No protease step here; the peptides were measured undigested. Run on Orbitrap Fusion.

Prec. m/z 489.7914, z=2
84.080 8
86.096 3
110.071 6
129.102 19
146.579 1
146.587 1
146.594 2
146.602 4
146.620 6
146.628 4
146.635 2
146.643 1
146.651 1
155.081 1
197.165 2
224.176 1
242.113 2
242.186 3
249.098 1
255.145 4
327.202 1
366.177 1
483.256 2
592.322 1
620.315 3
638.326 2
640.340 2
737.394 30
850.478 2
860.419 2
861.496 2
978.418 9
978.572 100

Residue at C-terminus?
Valine, i.e. V.

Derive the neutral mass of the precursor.
A neutral mass of 977.568 Da follows from (m/z − 1.00728) × 2.

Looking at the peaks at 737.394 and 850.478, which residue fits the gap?
The two peaks differ by 113.084; this matches leucine or isoleucine (L/I), residue mass 113.084.

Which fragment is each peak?
y2: 255.145
y6: 640.340
y7: 737.394
y8: 850.478
b2: 242.186
b8: 861.496
y3-NH3: 366.177
b2-H2O: 224.176
precursor: 978.572
internal-PGS: 242.113
internal-PGSIQ: 483.256
internal-PGSIQH: 620.315
imm. K-NH3: 84.080
imm. L/I: 86.096
imm. H: 110.071

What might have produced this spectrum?
KLPGSIQHV
Match confidence: firm
Alternative assignments: none

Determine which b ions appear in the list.
b2 and b8.